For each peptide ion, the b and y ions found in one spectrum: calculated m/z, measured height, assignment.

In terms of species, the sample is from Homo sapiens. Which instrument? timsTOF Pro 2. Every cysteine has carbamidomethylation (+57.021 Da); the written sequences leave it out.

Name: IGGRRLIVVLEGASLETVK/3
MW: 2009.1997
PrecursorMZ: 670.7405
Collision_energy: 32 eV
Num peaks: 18
433.290 931 b8(2+)
467.248 341 y9(2+)
482.824 112 b9(2+)
573.324 999 y11(2+)
589.356 496 y5
603.888 720 b11(2+)
653.421 304 b6
711.433 980 b14(2+)
766.505 440 b7
767.975 502 b15(2+)
804.446 360 y8
813.993 627 y15(2+)
832.496 776 b16(2+)
883.020 800 b17(2+)
920.554 527 y17(2+)
932.554 565 b18(2+)
933.489 385 y9
1145.641 199 y11

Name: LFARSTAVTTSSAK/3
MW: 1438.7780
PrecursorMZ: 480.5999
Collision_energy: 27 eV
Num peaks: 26
218.150 126 y2
261.160 66 b2
297.658 144 y6(2+)
305.182 215 y3
374.211 168 b7(2+)
392.214 257 y4
423.745 142 b8(2+)
474.269 136 b9(2+)
488.298 101 b4
493.262 323 y5
554.801 82 y11(2+)
575.330 122 b5
590.320 752 y12(2+)
594.309 994 y6
611.825 109 b12(2+)
663.854 999 y13(2+)
676.378 267 b6
693.378 250 y7
747.415 771 b7
764.415 169 y8
846.483 380 b8
865.463 98 y9
947.531 90 b9
952.495 98 y10
1048.579 85 b10
1179.633 48 y12

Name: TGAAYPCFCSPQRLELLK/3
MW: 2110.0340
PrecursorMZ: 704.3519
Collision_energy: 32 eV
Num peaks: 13
230.114 392 b3
301.151 625 b4
373.281 564 y3
464.214 502 b5
695.879 901 y11(2+)
824.421 999 y13(2+)
899.567 502 y7
905.953 643 y14(2+)
941.471 913 y15(2+)
976.990 686 y16(2+)
996.620 901 y8
1005.500 392 y17(2+)
1390.751 349 y11

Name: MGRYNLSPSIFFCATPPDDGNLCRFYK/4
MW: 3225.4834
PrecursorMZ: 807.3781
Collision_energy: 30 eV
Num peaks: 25
411.700 681 b7(2+)
460.226 701 b8(2+)
503.742 878 b9(2+)
560.284 358 b10(2+)
633.819 641 b11(2+)
707.353 979 b12(2+)
735.361 262 b6
741.346 858 y12(2+)
773.376 605 y5
787.368 641 b13(2+)
791.870 490 y13(2+)
822.393 444 b7
822.887 414 b14(2+)
827.388 519 y14(2+)
873.411 570 b15(2+)
907.403 964 y15(2+)
980.938 999 y16(2+)
1006.477 363 b9
1054.472 444 y17(2+)
1057.525 156 y8
1111.014 389 y18(2+)
1119.562 257 b10
1266.630 389 b11
1385.630 257 b24(2+)
1413.698 222 b12

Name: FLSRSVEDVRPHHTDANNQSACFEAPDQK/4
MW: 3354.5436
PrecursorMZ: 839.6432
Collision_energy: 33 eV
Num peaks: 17
487.251 724 y4
558.288 999 y5
640.782 522 y11(2+)
687.331 446 y6
697.804 531 y12(2+)
754.825 347 y13(2+)
780.905 536 b13(2+)
834.399 149 y7
934.463 477 b8
981.482 454 b17(2+)
994.430 446 y8
1038.504 252 b18(2+)
1065.467 230 y9
1102.533 576 b19(2+)
1146.049 468 b20(2+)
1152.499 261 y10
1181.568 463 b21(2+)

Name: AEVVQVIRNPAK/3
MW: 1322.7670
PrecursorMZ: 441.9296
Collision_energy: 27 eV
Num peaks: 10
315.203 461 y3
463.283 838 y8(2+)
512.817 730 y9(2+)
562.351 999 y10(2+)
626.872 550 y11(2+)
698.431 251 y6
797.499 126 y7
925.558 497 y8
1024.626 275 y9
1106.632 515 b10

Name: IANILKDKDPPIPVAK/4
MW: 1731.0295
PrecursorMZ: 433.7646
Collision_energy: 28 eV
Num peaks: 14
218.150 548 y2
299.171 500 b3
317.218 392 y3
361.234 480 y7(2+)
414.271 999 y4
624.408 382 y6
721.461 548 y7
757.951 44 b14(2+)
793.469 563 b15(2+)
836.488 416 y8
896.556 289 b8
964.583 465 y9
1011.583 235 b9
1079.609 309 y10

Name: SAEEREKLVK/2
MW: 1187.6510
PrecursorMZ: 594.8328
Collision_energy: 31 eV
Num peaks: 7
573.263 80 b5
616.403 416 y5
702.305 576 b6
772.504 999 y6
830.400 372 b7
943.484 737 b8
1042.553 423 b9

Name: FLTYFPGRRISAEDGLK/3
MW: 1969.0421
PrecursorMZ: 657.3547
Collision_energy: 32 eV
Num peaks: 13
260.197 290 y2
317.218 999 y3
432.245 345 y4
632.325 380 y6
649.862 337 y12(2+)
723.397 290 y13(2+)
769.909 474 b13(2+)
804.928 345 y14(2+)
827.423 525 b14(2+)
855.452 368 y15(2+)
855.934 474 b15(2+)
911.994 408 y16(2+)
912.476 341 b16(2+)

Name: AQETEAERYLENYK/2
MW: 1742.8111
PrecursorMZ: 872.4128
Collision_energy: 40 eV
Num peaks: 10
424.219 999 y3
430.193 964 b4
553.262 884 y4
666.346 436 y5
759.316 723 b7
1114.553 574 y8
1185.590 126 y9
1191.564 930 b10
1314.632 964 y10
1320.607 241 b11

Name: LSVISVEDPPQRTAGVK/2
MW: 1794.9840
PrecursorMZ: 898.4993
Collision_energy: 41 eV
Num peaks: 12
300.192 840 b3
413.276 809 b4
475.287 563 y5
599.376 801 b6
728.419 214 b7
759.447 182 y7
843.446 999 b8
953.553 919 y9
1068.580 507 y10
1296.691 325 y12
1383.723 500 y13
1496.807 293 y14

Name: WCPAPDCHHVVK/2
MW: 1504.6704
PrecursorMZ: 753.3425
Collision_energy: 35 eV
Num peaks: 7
347.117 999 b2
444.170 813 b3
515.207 403 b4
779.398 720 y6
991.478 767 y8
1062.515 403 y9
1159.568 713 y10

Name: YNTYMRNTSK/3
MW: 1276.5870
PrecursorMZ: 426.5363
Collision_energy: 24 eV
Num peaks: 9
234.145 903 y2
368.692 876 y6(2+)
415.187 999 b6(2+)
449.235 691 y4
500.748 897 y8(2+)
557.769 903 y9(2+)
605.337 759 y5
736.377 883 y6
899.440 280 y7

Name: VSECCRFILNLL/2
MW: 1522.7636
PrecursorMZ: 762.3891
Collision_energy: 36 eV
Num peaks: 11
359.229 992 y3
472.313 985 y4
636.212 659 b5
792.313 326 b6
939.381 539 b7
1048.597 290 y8
1052.465 999 b8
1165.549 425 b9
1208.628 290 y9
1279.592 482 b10
1337.670 432 y10